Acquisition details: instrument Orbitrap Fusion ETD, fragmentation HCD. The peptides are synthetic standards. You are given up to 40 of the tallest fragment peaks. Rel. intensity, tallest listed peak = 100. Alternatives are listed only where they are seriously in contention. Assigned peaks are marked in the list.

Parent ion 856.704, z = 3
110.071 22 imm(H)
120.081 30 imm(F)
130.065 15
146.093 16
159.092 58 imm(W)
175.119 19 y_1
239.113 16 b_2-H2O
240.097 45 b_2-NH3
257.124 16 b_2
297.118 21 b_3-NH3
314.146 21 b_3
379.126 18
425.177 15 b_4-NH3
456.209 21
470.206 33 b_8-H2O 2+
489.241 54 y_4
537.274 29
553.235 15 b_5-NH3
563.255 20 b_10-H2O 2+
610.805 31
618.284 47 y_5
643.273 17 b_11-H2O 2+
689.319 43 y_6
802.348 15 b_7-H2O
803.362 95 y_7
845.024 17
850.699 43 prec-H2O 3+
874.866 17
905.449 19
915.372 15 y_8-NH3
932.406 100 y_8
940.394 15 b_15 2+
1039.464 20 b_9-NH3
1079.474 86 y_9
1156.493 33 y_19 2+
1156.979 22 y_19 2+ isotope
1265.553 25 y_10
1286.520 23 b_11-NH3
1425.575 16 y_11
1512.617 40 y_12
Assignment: QQGQQYSHVSC(cam)WFENAEGQER, 0.99
Molecular formula: C108H154N34O38S
Monoisotopic mass: 2567.0884 Da
Explained intensity: 85%
Precursor neutral mass: 2567.090 Da
Stretches of unproven order: Q4-V9, G18-E20